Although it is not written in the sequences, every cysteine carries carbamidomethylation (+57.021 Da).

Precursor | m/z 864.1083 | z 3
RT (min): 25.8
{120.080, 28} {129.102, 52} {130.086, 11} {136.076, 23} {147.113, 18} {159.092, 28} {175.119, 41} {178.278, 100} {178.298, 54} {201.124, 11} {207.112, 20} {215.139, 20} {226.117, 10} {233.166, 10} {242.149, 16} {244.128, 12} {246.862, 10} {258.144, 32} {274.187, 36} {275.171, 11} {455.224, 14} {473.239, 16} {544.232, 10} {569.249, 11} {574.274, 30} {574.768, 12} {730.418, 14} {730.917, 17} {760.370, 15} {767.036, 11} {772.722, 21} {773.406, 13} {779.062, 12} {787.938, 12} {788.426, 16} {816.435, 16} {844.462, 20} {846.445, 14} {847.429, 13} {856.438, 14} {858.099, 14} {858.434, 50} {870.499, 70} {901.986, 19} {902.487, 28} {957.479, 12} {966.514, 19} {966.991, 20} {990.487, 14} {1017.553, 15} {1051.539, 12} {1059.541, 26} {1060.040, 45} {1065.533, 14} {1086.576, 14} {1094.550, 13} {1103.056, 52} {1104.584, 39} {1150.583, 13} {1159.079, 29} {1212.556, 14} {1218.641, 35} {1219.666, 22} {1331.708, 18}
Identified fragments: imm(F) = 120.080, imm(W) = 159.092, y1 = 175.119, internal LQ = 242.149, internal DK = 244.128, b3 = 258.144, y2 = 274.187, b5-H2O = 455.224, b5 = 473.239, y12^2+ = 730.418, y12^2+ isotope = 730.917, y13^2+ = 787.938, y14^2+ = 844.462, p-H2O^3+ = 858.099, p-NH3^3+ = 858.434, y7 = 870.499, y15^2+ = 901.986, y15^2+ isotope = 902.487, y16^2+ = 966.514, y8 = 1017.553, y17^2+ = 1059.541, y17^2+ isotope = 1060.040, y9-H2O = 1086.576, b19^2+ = 1094.550, y18^2+ = 1103.056, y9 = 1104.584, b20^2+ = 1159.079, y10 = 1218.641, y11 = 1331.708
Assignment: SGLQSWEDIDKLNSFPKLEEVR (confidence 99%)
Chemical formula: C115H180N30O38 | Error: -1.7 ppm | Matched intensity: 53% | Cleavages seen: 16 of 21 | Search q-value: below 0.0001 | From protein: Tubulin-specific chaperone cofactor E-like protein (Tbcel, Q8C5W3) | Residues: 237-258 | Observed mass: 2589.303 Da

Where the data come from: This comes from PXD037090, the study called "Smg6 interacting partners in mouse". Sample: Mus musculus. Sample conditions: material: chromatoid body from testis; genotype: control (Smg6 floxed, Ngn3-Cre negative); extract: DDX4 immunoprecipitation (chromatoid body isolation). The peptides result from digestion with trypsin. Mass spectrometer: LTQ Orbitrap Elite. Fragmentation method: HCD.